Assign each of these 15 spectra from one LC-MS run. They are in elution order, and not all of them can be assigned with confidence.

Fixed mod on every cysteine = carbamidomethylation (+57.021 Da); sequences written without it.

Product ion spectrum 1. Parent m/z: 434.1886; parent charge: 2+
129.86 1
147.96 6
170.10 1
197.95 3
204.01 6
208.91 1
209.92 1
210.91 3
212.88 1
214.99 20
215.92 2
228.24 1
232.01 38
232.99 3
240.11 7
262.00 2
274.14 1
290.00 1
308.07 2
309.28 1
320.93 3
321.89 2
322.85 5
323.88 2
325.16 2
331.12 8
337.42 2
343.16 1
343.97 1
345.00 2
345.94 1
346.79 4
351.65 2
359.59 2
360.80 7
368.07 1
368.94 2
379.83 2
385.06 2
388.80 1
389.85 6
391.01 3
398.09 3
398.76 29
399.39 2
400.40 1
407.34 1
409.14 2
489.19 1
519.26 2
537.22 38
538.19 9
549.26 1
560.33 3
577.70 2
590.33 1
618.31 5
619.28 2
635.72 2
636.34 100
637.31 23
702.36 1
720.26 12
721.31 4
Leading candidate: ACVKTCE
Posterior probability: 0.99
Error: +0.0 ppm
Share of listed intensity explained: 75%
Specificity: one end was not made by the enzyme
Explained peaks:
147.96	y1
308.07	y2
409.14	y3
537.22	y4
636.34	y5
398.76	y6^2
232.01	b2
331.12	b3
560.33	b5
720.26	b6
519.26	y4-H2O
618.31	y5-H2O
214.99	b2-NH3
204.01	a2
538.19	y4 M+1
637.31	y5 M+1
721.31	b6 M+1

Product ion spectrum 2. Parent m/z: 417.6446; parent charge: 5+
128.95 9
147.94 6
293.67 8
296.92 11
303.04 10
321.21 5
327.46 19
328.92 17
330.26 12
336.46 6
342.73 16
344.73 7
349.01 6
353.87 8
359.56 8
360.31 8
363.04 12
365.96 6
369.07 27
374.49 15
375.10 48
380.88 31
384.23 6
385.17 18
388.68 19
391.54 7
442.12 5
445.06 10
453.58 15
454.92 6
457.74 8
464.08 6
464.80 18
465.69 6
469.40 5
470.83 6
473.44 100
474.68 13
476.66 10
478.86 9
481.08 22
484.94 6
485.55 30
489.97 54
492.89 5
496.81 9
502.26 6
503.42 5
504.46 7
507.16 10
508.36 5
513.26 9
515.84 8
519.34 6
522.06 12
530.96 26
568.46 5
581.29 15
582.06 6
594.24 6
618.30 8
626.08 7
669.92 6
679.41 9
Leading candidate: KARALGVKVTN(deam)AGAKVRSQE
Posterior probability: 0.95
Error: +0.2 ppm
Share of listed intensity explained: 36%
Explained peaks:
147.94	y1
363.04	y3
519.34	y4
618.30	y5
473.44	y9^2
530.96	y10^2
581.29	y11^2
496.81	y14^3
515.84	y15^3
513.26	b10^2
380.88	b11^3
669.92	b14^2
489.97	b15^3
502.26	y4-NH3
679.41	b7-NH3

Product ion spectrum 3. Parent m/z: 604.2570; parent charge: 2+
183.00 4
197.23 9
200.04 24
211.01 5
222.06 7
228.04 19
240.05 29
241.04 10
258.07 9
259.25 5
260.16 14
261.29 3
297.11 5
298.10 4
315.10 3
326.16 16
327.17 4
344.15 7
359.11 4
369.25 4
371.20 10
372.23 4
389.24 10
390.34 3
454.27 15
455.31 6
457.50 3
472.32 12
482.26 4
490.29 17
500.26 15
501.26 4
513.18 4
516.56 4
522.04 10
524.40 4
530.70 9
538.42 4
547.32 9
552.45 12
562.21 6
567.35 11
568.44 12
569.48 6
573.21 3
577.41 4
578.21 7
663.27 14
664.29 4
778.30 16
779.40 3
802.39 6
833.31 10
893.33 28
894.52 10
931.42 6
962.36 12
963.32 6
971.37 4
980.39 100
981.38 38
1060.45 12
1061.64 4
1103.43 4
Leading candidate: NLSDDTREEE
Posterior probability: 0.99
Error: -0.5 ppm
Share of listed intensity explained: 49%
Specificity: one end was not made by the enzyme
Explained peaks:
562.21	y4
663.27	y5
778.30	y6
893.33	y7
980.39	y8
547.32	y9^2
228.04	b2
315.10	b3
802.39	b7
931.42	b8
1060.45	b9
530.70	b9^2
962.36	y8-H2O
211.01	b2-NH3
297.11	b3-H2O
200.04	a2
664.29	y5 M+1
779.40	y6 M+1
894.52	y7 M+1
981.38	y8 M+1
1061.64	b9 M+1

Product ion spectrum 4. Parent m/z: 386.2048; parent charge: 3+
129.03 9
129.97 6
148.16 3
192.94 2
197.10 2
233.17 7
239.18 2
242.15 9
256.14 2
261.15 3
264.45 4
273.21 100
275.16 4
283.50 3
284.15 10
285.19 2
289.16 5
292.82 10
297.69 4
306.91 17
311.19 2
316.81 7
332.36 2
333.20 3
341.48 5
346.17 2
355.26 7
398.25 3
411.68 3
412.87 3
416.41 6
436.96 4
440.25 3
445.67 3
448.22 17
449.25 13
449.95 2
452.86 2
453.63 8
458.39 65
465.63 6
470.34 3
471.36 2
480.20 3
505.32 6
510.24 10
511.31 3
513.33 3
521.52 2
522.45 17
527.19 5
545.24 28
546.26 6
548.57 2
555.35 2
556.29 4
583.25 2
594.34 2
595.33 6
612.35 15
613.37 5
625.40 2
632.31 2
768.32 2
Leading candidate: LKPWSPN(deam)GKE
Posterior probability: 0.99
Error: +0.1 ppm
Share of listed intensity explained: 63%
Explained peaks:
148.16	y1
333.20	y3
448.22	y4
545.24	y5
273.21	y5^2
632.31	y6
316.81	y6^2
458.39	y8^2
522.45	y9^2
242.15	b2
612.35	b5
306.91	b5^2
355.26	b6^2
412.87	b7^2
505.32	b9^2
311.19	a3
546.26	y5 M+1
613.37	b5 M+1

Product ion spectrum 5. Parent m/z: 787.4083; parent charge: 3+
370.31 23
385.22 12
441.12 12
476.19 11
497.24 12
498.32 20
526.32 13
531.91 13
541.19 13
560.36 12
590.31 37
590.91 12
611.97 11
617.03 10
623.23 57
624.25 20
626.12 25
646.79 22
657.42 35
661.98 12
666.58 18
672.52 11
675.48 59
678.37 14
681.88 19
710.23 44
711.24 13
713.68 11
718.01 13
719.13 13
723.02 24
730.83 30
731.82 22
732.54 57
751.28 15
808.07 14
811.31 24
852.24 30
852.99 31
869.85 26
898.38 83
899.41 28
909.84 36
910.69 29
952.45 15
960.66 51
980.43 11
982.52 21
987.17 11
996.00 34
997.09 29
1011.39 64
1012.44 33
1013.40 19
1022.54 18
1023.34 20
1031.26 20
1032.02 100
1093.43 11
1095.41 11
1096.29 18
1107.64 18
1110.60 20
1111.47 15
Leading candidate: AVKAATN(deam)GGAHGTLVLSTSPKSYE
Posterior probability: 0.90
Error: +0.5 ppm
Share of listed intensity explained: 49%
Explained peaks:
526.32	y4
623.23	y5
710.23	y6
811.31	y7
898.38	y8
1011.39	y9
1110.60	y10
852.24	y17^2
909.84	y18^2
960.66	y19^2
996.00	y20^2
1095.41	y22^2
441.12	b5
657.42	b7
675.48	b15^2
869.85	b19^2
982.52	b21^2
1093.43	y10-NH3
560.36	b13-H2O^2
723.02	b16-H2O^2
624.25	y5 M+1
711.24	y6 M+1
899.41	y8 M+1
1012.44	y9 M+1
1111.47	y10 M+1

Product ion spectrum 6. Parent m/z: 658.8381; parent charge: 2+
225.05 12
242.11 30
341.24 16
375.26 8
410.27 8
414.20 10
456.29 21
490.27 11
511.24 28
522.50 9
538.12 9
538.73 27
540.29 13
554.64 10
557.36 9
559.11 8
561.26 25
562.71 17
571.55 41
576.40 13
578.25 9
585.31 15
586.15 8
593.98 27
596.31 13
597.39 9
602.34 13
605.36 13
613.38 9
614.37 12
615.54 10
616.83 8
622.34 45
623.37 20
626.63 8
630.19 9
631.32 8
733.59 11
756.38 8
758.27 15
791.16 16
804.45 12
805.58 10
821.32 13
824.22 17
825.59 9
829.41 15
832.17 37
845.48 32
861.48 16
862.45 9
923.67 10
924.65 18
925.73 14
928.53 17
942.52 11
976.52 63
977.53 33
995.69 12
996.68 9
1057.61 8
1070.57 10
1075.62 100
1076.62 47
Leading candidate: IQVN(deam)GGSVADKVE
Posterior probability: 0.99
Error: -0.2 ppm
Share of listed intensity explained: 38%
Explained peaks:
375.26	y3
490.27	y4
561.26	y5
804.45	y8
861.48	y9
976.52	y10
1075.62	y11
602.34	y12^2
242.11	b2
341.24	b3
456.29	b4
756.38	b8
942.52	b10
1070.57	b11
862.45	y9 M+1
977.53	y10 M+1
1076.62	y11 M+1

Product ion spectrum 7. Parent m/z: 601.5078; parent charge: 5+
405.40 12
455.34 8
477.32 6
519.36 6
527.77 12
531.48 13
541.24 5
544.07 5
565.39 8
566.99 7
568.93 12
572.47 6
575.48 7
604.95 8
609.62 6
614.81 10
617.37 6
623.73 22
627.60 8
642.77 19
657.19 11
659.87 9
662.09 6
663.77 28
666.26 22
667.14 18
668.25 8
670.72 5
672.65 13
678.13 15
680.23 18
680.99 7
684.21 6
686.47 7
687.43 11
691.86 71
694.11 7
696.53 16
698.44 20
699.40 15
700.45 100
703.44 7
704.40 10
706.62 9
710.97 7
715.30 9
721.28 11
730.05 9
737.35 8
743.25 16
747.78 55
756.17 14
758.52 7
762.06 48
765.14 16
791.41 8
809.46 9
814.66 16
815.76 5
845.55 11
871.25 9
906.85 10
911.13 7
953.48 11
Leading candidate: QITKYSGEGDLAIVKFSPNEQN(deam)KHIGE
Posterior probability: 0.75
Not ruled out: QITKYSGEGDLAIVKFSPN(deam)EQNKHIGE (0.15); QITKYSGEGDLAIVKFSPNEQ(deam)NKHIGE (0.05)
The doubt is over which residue is modified.
Explained peaks, taking the likeliest candidate:
455.34	y4
698.44	y6
765.14	y13^2
814.66	y14^2
871.25	y15^2
906.85	y16^2
762.06	y21^3
721.28	b6
565.39	y5-H2O
617.37	b5-NH3
703.44	b6-H2O
704.40	b6-NH3

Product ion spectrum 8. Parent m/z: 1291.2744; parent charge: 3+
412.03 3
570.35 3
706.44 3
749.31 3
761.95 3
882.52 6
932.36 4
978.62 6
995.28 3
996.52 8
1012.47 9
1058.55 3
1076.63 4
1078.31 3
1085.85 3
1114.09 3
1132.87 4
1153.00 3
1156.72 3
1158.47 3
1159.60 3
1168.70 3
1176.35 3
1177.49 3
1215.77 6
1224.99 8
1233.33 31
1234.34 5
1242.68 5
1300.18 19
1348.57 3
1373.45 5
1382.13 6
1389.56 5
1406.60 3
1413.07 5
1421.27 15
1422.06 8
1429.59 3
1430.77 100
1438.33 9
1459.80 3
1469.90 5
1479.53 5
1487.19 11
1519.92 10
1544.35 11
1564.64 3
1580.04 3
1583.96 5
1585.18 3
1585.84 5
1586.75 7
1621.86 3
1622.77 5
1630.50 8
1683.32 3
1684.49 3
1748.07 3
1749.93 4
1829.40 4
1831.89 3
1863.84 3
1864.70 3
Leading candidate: ITGPNETANNPPAEPQAGGPGKSVKAIYDYQAQEDNE via the M+1 peak
Posterior probability: 0.75
Not ruled out: ITGPNETANNPPAEPQAGGPGKSVKAIYDYQAQEDN(deam)E (0.15)
The extra dalton could be deamidation or an isotope peak.
Explained peaks, taking the likeliest candidate:
996.52	y8
1586.75	y13
1233.33	y23^2
1487.19	y28^2
1544.35	y29^2
1580.04	y30^2
1630.50	y31^2
1012.47	b10
1406.60	b14
1242.68	b26^2
1438.33	b29^2
1519.92	b30^2
1583.96	b31^2
1683.32	b33^2
1748.07	b34^2
1224.99	y23-NH3^2
1421.27	y27-H2O^2

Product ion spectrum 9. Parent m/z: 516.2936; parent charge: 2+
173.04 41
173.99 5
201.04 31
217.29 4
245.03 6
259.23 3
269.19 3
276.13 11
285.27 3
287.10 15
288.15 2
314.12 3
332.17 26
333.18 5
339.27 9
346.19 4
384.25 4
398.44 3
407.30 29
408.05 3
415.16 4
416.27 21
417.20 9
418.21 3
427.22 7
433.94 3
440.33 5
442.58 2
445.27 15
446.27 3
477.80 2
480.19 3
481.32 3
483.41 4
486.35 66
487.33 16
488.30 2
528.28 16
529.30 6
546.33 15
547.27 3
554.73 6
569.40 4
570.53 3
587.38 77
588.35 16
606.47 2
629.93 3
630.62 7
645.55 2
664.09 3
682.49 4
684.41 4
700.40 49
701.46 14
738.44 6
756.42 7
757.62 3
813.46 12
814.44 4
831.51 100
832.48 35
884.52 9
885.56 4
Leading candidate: SIMLTPLKE
Posterior probability: 0.99
Error: -0.6 ppm
Share of listed intensity explained: 82%
Specificity: one end was not made by the enzyme
Explained peaks:
276.13	y2
486.35	y4
587.38	y5
700.40	y6
831.51	y7
416.27	y7^2
201.04	b2
332.17	b3
445.27	b4
546.33	b5
756.42	b7
884.52	b8
259.23	y2-NH3
569.40	y5-H2O
682.49	y6-H2O
813.46	y7-H2O
407.30	y7-H2O^2
314.12	b3-H2O
427.22	b4-H2O
528.28	b5-H2O
738.44	b7-H2O
173.04	a2
446.27	b4 M+1
487.33	y4 M+1
529.30	b5-H2O M+1
547.27	b5 M+1
588.35	y5 M+1
701.46	y6 M+1
832.48	y7 M+1
885.56	b8 M+1

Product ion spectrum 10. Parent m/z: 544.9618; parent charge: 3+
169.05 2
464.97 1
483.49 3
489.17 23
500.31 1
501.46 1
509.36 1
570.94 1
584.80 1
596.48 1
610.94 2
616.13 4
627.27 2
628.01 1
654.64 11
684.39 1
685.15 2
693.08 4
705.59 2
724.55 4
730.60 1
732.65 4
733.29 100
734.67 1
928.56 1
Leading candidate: (+26)-AAPNLLVLTRHGESE
Posterior probability: 0.35
Explained peaks:
928.56	y8
733.29	y13^2
489.17	y13^3

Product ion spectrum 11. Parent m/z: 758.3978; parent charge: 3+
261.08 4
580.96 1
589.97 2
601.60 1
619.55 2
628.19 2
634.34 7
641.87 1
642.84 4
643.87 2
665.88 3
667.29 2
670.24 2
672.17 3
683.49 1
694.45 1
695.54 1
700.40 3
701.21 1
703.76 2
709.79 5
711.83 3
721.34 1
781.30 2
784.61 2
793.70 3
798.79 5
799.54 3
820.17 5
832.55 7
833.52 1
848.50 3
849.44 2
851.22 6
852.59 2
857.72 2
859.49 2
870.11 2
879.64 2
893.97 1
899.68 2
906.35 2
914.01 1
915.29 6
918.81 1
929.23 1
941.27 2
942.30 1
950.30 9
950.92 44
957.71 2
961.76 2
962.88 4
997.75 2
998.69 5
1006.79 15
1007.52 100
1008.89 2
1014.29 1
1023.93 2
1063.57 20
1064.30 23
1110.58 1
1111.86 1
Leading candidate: ILKRDASWTNVDVSN(deam)GAAILE
Posterior probability: 0.90
Error: +0.7 ppm
Share of listed intensity explained: 54%
Explained peaks:
261.08	y2
642.84	b11^2
700.40	b12^2
793.70	b14^2
851.22	b15^2
915.29	b17^2
950.92	b18^2
1007.52	b19^2
1063.57	b20^2
670.24	y7-H2O

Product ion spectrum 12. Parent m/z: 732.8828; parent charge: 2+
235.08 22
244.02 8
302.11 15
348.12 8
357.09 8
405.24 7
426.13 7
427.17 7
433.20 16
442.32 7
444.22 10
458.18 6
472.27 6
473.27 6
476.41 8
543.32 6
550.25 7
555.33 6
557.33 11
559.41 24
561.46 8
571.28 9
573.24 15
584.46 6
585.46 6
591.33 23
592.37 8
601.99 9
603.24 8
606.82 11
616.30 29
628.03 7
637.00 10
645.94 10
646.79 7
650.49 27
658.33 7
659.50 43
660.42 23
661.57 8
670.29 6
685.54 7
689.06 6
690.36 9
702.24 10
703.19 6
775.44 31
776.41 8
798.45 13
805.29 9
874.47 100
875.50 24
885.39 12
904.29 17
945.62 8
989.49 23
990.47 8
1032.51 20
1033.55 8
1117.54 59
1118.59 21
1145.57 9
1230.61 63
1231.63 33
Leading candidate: ATFIKVDVDQLSE
Posterior probability: 0.99
Error: +0.2 ppm
Share of listed intensity explained: 68%
Specificity: one end was not made by the enzyme
Explained peaks:
235.08	y2
348.12	y3
591.33	y5
690.36	y6
805.29	y7
904.29	y8
1032.51	y9
1145.57	y10
433.20	b4
660.42	b6
775.44	b7
874.47	b8
989.49	b9
1117.54	b10
559.41	b10^2
1230.61	b11
659.50	b12^2
458.18	y4-H2O
302.11	b3-H2O
543.32	b5-H2O
405.24	a4
573.24	y5-H2O or y10^2
592.37	y5 M+1
661.57	b6 M+1
776.41	b7 M+1
875.50	b8 M+1
990.47	b9 M+1
1033.55	y9 M+1
1118.59	b10 M+1
1231.63	b11 M+1

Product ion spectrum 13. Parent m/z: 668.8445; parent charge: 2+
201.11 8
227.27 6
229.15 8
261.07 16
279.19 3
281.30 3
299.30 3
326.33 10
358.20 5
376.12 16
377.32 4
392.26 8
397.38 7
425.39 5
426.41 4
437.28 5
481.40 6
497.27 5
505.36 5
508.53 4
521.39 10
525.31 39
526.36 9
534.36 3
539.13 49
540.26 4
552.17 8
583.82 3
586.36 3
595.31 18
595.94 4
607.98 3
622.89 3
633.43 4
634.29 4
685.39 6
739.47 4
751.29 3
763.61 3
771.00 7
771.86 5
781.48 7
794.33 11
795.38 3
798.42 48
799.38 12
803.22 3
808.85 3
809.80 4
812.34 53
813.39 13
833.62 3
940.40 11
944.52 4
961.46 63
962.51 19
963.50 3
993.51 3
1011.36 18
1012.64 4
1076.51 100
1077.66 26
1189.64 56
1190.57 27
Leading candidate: LLVAQCLYDLE
Posterior probability: 0.99
Error: +0.0 ppm
Share of listed intensity explained: 80%
Specificity: one end was not made by the enzyme
Explained peaks:
261.07	y2
376.12	y3
539.13	y4
812.34	y6
940.40	y7
1011.36	y8
227.27	b2
326.33	b3
397.38	b4
525.31	b5
685.39	b6
798.42	b7
961.46	b8
1076.51	b9
1189.64	b10
358.20	y3-H2O
634.29	y5-H2O
794.33	y6-H2O
781.48	b7-NH3
944.52	b8-NH3
497.27	a5
377.32	y3 M+1
526.36	b5 M+1
540.26	y4 M+1
795.38	y6-H2O M+1
799.38	b7 M+1
813.39	y6 M+1
962.51	b8 M+1
1077.66	b9 M+1
1190.57	b10 M+1

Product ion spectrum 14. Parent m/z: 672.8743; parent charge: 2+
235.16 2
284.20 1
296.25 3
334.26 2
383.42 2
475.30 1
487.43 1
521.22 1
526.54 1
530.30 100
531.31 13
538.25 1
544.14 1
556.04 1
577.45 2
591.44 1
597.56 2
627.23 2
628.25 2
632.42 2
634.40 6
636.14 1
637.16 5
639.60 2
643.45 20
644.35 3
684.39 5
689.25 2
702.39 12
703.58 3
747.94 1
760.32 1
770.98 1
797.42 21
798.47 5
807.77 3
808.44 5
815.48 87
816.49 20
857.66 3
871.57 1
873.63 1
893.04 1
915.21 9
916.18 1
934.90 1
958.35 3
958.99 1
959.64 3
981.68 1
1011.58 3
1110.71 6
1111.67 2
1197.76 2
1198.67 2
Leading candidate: YSLPQIIPVVSE
Posterior probability: 0.99
Error: +0.3 ppm
Share of listed intensity explained: 77%
Specificity: one end was not made by the enzyme
Explained peaks:
334.26	y3
530.30	y5
643.45	y6
702.39	b6
815.48	b7
1011.58	b9
1110.71	b10
684.39	b6-H2O
797.42	b7-H2O
531.31	y5 M+1
644.35	y6 M+1
703.58	b6 M+1
816.49	b7 M+1
1111.67	b10 M+1

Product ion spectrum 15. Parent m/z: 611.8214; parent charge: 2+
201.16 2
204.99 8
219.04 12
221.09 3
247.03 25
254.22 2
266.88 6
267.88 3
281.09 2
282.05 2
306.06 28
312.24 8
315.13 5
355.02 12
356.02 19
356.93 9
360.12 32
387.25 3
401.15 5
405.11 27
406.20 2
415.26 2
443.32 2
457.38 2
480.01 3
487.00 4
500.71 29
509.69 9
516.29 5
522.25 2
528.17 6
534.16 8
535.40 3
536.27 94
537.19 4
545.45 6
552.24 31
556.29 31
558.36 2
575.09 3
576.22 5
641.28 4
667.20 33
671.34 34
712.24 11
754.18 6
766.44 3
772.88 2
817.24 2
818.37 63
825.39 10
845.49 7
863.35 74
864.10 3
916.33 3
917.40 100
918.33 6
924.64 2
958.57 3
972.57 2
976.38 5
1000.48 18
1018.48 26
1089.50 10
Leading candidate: VFLPVDFVTAD
Posterior probability: 0.99
Error: +0.1 ppm
Share of listed intensity explained: 64%
Specificity: one end was not made by the enzyme
Explained peaks:
204.99	y2
306.06	y3
405.11	y4
552.24	y5
667.20	y6
863.35	y8
976.38	y9
247.03	b2
360.12	b3
556.29	b5
671.34	b6
818.37	b7
917.40	b8
1018.48	b9
1089.50	b10
534.16	y5-H2O
1000.48	b9-H2O
219.04	a2
406.20	y4 M+1
918.33	b8 M+1

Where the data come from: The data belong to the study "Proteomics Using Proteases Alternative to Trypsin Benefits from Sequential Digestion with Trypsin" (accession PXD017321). The origin of the sample is Schizosaccharomyces pombe OY26. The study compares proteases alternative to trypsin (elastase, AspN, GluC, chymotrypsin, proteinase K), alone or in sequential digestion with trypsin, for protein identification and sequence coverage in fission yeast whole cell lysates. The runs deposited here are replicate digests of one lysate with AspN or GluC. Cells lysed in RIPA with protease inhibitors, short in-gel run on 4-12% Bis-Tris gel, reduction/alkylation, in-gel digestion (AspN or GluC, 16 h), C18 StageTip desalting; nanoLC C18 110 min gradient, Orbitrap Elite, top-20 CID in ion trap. Sample details: strain: oy26; material: whole cell lysate; extract: in-gel digest with GluC. The protein sample was treated with Glu-C for digestion. These are CID spectra acquired on LTQ Orbitrap Elite. Low-resolution MS/MS; allow 0.5 m/z on fragment masses.